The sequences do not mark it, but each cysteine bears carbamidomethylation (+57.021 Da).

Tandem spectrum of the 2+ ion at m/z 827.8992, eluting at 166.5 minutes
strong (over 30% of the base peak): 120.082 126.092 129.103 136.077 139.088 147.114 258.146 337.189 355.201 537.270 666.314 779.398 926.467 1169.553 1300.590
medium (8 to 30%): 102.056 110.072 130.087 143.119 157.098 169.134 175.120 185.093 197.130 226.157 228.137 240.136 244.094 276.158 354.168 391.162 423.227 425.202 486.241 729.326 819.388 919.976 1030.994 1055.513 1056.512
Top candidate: [+42.0106]-PSKMNEFLENFEK
Estimated confidence: 0.98
Formula: C74H111N17O24S; Monoisotopic mass: 1653.7709 Da; Precursor error: +7.8 ppm; Neutral mass: 1653.784 Da; Residues the ladder does not order: P1-K3
Fragment matches:
337.189: b3-H2O
120.082: F immonium
258.146: y2-H2O
147.114: y1
355.201: b3
129.103: y1-H2O
1169.553: y9
537.270: y4
1300.590: y10
926.467: y7
666.314: y5
779.398: y6
423.227: y3
130.087: y1-NH3
276.158: y2
486.241: b4
819.388: p-NH3²⁺
1056.512: y8 M+1
1055.513: y8
102.056: E immonium
391.162: internal NEF
729.326: b6
244.094: internal NE

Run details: This one is from Homo sapiens. Recorded for this sample: method: Q Exactive, LC-MS/MS. Proteins were subjected to digestion with trypsin. MS2 fragmentation method: HCD.